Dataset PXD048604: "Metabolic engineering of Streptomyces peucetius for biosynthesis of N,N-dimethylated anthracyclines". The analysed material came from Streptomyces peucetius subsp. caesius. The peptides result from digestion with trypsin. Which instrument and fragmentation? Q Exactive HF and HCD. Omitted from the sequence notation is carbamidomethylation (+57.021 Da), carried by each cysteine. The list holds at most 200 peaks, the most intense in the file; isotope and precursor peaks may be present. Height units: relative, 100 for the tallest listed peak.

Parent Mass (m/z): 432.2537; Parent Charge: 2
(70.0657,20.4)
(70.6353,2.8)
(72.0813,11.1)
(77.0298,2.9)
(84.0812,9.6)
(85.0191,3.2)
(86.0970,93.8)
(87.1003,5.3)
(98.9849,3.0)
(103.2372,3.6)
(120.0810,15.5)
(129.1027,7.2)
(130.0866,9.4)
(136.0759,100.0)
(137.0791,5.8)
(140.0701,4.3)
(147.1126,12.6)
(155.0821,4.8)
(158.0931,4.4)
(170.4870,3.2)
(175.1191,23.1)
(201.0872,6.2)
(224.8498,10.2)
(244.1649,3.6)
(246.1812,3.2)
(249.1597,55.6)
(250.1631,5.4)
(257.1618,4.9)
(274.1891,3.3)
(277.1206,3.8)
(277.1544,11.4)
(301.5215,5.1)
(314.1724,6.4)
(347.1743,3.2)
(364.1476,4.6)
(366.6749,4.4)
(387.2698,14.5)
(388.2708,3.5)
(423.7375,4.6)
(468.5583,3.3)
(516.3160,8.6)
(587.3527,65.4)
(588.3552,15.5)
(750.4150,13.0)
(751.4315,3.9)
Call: LYAELVR
Match probability: 99%
Alternatives: none
Mass error: +1.8 ppm | Share of listed intensity explained: 76% | Residues whose order the peaks leave open: none
Fragment annotation: immonium V 72.08; immonium L/I 86.10; immonium L/I isotope 87.10; immonium Y 136.08; immonium Y isotope 137.08; y1-17 158.09; y1 175.12; int AE 201.09; a2 249.16; a2 isotope 250.16; y2-17 257.16; y2 274.19; b2 277.15; int AEL 314.17; int YAE 364.15; y3 387.27; y3 isotope 388.27; p-17(2+) 423.74; y4 516.32; y5 587.35; y5 isotope 588.36; y6 750.42